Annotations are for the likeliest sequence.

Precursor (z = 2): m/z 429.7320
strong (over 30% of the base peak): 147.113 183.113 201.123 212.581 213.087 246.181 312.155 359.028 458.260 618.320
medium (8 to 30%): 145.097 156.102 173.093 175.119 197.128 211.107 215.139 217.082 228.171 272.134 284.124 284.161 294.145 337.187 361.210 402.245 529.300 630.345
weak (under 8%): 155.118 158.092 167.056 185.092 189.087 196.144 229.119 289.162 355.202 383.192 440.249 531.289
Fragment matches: y1 +K = 147.113 | y2 +V = 246.181 | y3 +D = 361.210 | y4 +P = 458.260 | y5 +A = 529.300 | y6 +T = 630.345 | b2 +EV = 229.119 | y2-H2O = 228.171 | y4-H2O = 440.249 | b2-H2O = 211.107 | b3-H2O = 312.155 | b4-H2O = 383.192 | a2 = 201.123 | internal TA-CO = 145.097 | internal TA = 173.093 | internal PD-CO = 185.092 | internal PD = 213.087 | internal APD = 284.124
Potential peptides:
1. EVTAPDVK	very strong
Monoisotopic mass: 857.4494 Da
Precursor error: -0.0 ppm
Intensity explained: 59%
Bonds covered: 6 of 7
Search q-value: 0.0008
Residues whose order the peaks leave open: E1-V2

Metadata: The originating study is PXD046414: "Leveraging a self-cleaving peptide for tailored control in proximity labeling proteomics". Sample from Homo sapiens. Sample details: material: cells; extract: streptavidin pull-down of biotinylated proteins. The protease used was trypsin. Mass spectrometer: Q Exactive HF. Where isotope peaks gave a fragment's charge, it was converted to its singly charged m/z.